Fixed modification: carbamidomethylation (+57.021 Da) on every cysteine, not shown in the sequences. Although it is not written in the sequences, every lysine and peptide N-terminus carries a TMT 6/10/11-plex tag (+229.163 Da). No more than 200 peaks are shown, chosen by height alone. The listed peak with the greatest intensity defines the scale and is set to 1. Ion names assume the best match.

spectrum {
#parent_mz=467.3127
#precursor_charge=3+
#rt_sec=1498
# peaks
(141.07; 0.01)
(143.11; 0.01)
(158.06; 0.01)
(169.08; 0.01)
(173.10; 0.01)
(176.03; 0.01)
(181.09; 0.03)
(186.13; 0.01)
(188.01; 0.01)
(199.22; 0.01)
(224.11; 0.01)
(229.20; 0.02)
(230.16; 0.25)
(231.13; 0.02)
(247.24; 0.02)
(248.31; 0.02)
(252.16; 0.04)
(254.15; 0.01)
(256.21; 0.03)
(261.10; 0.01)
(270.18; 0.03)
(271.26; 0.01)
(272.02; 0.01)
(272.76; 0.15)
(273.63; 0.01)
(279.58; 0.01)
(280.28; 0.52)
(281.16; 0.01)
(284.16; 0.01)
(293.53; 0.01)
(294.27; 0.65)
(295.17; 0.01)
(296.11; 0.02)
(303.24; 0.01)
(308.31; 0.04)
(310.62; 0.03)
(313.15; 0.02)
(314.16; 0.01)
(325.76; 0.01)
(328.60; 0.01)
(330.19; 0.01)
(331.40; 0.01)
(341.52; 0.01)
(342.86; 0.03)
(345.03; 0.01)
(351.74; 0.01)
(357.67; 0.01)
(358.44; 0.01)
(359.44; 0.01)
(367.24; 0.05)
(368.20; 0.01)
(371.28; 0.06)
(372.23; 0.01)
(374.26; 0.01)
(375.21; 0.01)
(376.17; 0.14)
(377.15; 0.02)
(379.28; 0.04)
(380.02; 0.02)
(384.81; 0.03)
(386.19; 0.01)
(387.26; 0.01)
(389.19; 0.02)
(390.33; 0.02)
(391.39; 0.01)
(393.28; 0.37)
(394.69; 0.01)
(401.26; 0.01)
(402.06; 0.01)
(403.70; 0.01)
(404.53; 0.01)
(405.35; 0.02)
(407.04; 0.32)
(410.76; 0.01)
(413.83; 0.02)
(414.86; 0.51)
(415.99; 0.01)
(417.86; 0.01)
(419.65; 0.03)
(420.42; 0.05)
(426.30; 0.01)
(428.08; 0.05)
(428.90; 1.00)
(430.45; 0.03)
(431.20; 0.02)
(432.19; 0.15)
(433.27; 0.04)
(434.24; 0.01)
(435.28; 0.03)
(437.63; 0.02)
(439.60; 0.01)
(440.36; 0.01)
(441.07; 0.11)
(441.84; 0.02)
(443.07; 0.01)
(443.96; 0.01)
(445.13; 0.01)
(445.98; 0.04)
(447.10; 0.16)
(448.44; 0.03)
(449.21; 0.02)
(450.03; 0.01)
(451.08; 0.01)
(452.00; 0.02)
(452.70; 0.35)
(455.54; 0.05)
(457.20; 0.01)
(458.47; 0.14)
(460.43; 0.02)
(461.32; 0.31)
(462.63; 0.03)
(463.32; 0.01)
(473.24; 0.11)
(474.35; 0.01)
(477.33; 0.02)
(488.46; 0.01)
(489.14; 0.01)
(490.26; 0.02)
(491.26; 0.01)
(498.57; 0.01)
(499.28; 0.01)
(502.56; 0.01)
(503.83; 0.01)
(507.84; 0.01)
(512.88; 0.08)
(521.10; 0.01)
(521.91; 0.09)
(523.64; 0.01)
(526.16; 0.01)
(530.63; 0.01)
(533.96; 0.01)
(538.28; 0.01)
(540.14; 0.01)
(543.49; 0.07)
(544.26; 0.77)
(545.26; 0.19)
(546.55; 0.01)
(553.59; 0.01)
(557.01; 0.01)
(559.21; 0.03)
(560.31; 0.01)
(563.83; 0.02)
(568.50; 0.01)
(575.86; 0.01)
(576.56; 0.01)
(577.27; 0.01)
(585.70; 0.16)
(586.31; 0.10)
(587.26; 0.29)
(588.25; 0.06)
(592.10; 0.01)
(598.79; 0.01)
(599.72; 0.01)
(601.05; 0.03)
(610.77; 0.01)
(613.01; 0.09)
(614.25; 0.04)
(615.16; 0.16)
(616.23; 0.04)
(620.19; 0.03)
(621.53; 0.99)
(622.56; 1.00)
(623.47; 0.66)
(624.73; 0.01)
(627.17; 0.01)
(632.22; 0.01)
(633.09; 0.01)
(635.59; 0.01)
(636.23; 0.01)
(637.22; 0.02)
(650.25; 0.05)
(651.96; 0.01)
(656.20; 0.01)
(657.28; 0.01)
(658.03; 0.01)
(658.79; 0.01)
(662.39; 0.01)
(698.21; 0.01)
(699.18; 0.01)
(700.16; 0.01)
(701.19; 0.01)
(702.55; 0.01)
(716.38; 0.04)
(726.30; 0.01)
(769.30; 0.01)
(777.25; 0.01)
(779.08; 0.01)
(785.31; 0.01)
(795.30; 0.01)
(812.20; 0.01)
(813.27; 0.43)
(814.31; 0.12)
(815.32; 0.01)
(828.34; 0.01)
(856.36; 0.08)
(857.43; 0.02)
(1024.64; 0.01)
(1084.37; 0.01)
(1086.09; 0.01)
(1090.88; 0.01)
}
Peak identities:
272.76	y3²⁺
294.27	b1²⁺
308.31	y4²⁺
376.17	y1
377.15	y1 isotope
393.28	b3²⁺
407.04	y6²⁺
428.90	b4²⁺
447.10	y2
461.32	parent-H2O³⁺
477.33	b5²⁺
512.88	b6²⁺
544.26	y3
545.26	y3 isotope
559.21	a1
587.26	b1
588.25	b1 isotope
615.16	y4
616.23	y4 isotope
716.38	y5
813.27	y6
814.31	y6 isotope
856.36	b4
857.43	b4 isotope
Hits:
1. KPTAPAK	confident
Elemental formula: C56[13C]12H117N12[15N]3O15
Calculated mass: 1398.9167 Da
Explained intensity: 42%
From protein: Cation-independent mannose-6-phosphate receptor (Igf2r, Q07113)
Residues: 2462-2468
Organism: Mus musculus
Measured neutral mass: 1398.916 Da
Residues whose order the peaks leave open: none

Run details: Derived from Mus musculus. The protein sample was treated with trypsin for digestion. Spectra were acquired by CID fragmentation. Expect fragment mass errors of up to 0.5 m/z.